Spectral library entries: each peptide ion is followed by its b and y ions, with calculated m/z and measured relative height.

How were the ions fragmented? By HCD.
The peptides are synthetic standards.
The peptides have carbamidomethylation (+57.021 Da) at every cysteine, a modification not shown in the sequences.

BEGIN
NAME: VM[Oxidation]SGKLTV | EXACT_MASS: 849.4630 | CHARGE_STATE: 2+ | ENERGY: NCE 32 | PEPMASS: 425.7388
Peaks
604.366[1.00] <y6>,
751.402[0.62] <y7>,
219.134[0.52] <y2>,
118.086[0.41] <y1>,
247.111[0.41] <b2>,
517.334[0.24] <y5>,
367.199[0.21] <b7(2+)>,
376.205[0.17] <y7(2+)>,
460.313[0.17] <y4>,
733.391[0.17] <b7>,
334.143[0.10] <b3>,
632.344[0.10] <b6>,
332.218[0.07] <y3>,
519.260[0.07] <b5>
END

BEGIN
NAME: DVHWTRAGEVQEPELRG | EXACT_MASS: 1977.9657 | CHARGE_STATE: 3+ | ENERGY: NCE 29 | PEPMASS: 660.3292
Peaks
814.413[1.00] <y14(2+)>,
571.320[0.44] <y5>,
721.373[0.40] <y13(2+)>,
352.162[0.35] <b3>,
882.942[0.23] <y15(2+)>,
345.224[0.21] <y3>,
700.362[0.15] <y6>,
526.749[0.12] <b9(2+)>,
704.834[0.12] <b12(2+)>,
828.421[0.12] <y7>,
576.283[0.08] <b10(2+)>,
640.313[0.08] <b11(2+)>,
286.164[0.06] <y5(2+)>,
398.198[0.04] <b6(2+)>,
474.267[0.04] <y4>,
538.241[0.04] <b4>,
670.849[0.04] <y12(2+)>,
1052.491[0.04] <b9>,
866.427[0.02] <b7>,
874.424[0.02] <b15(2+)>,
927.489[0.02] <y8>,
1151.559[0.02] <b10>
END

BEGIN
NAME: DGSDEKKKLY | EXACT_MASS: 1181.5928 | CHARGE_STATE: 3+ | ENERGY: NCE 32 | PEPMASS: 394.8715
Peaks
534.290[1.00] <y9(2+)>,
182.081[0.59] <y1>,
462.263[0.39] <y7(2+)>,
505.779[0.37] <y8(2+)>,
551.355[0.24] <y4>,
173.056[0.18] <b2>,
295.165[0.18] <y2>,
679.450[0.18] <y5>,
404.750[0.16] <y6(2+)>,
423.260[0.14] <y3>,
260.088[0.12] <b3>,
501.267[0.10] <b9(2+)>,
340.229[0.09] <y5(2+)>,
375.115[0.07] <b4>,
923.520[0.04] <y7>
END

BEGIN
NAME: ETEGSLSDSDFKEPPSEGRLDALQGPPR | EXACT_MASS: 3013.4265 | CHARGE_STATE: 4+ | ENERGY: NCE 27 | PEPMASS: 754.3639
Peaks
800.059[1.00] <y22(3+)>,
885.772[0.80] <y25(3+)>,
795.423[0.70] <y15(2+)>,
837.754[0.62] <y23(3+)>,
928.786[0.47] <y26(3+)>,
530.618[0.37] <y15(3+)>,
866.765[0.32] <y24(3+)>,
771.049[0.23] <y21(3+)>,
746.897[0.19] <y14(2+)>,
859.945[0.19] <y16(2+)>,
732.706[0.15] <y20(3+)>,
231.098[0.13] <b2>,
590.333[0.09] <y11(2+)>,
665.353[0.08] <y18(3+)>,
923.992[0.06] <y17(2+)>,
997.526[0.05] <y18(2+)>,
738.426[0.04] <y7>,
962.469[0.04] <y27(3+)>,
426.246[0.03] <y4>,
616.331[0.03] <y17(3+)>,
698.371[0.03] <y13(2+)>,
703.696[0.03] <y19(3+)>,
1199.585[0.03] <y22(2+)>,
360.140[0.01] <b3>,
498.267[0.01] <y14(3+)>,
554.305[0.01] <y5>,
1055.040[0.01] <y19(2+)>,
1098.556[0.01] <y20(2+)>
END

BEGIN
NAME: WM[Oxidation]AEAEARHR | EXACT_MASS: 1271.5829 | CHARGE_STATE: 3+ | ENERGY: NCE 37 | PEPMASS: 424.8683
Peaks
175.119[1.00] <y1>,
470.241[0.62] <y8(2+)>,
270.162[0.60] <y4(2+)>,
370.202[0.45] <y6(2+)>,
312.178[0.29] <y2>,
434.723[0.24] <y7(2+)>,
543.759[0.08] <y9(2+)>,
334.122[0.04] <b2>,
668.359[0.04] <y5>,
739.396[0.04] <y6>,
334.683[0.03] <y5(2+)>,
868.438[0.03] <y7>,
156.593[0.02] <y2(2+)>,
234.643[0.01] <y3(2+)>
END

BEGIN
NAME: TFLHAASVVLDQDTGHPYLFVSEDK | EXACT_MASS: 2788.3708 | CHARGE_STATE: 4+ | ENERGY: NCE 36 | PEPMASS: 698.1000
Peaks
1097.551[1.00] <y9>,
478.214[0.58] <y4>,
728.373[0.57] <b7>,
262.140[0.50] <y2>,
641.341[0.45] <b6>,
926.509[0.42] <b9>,
875.900[0.38] <y15(2+)>,
827.441[0.37] <b8>,
570.303[0.32] <b5>,
577.283[0.28] <y5>,
499.266[0.24] <b4>,
147.113[0.23] <y1>,
724.351[0.21] <y6>,
837.435[0.14] <y7>,
818.386[0.13] <y14(2+)>,
932.442[0.13] <y16(2+)>,
249.123[0.10] <b2>,
754.357[0.10] <y13(2+)>,
617.809[0.09] <y10(2+)>,
391.182[0.08] <y3>,
696.843[0.08] <y12(2+)>,
1392.679[0.06] <y12>
END

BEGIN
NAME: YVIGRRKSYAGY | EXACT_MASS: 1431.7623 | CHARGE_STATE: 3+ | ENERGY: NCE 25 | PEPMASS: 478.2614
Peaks
626.352[1.00] <b11(2+)>,
585.823[0.49] <y10(2+)>,
597.841[0.42] <b10(2+)>,
182.081[0.32] <y1>,
635.357[0.24] <y11(2+)>,
239.103[0.16] <y2>,
263.139[0.06] <b2>,
562.322[0.05] <b9(2+)>,
529.281[0.04] <y9(2+)>
END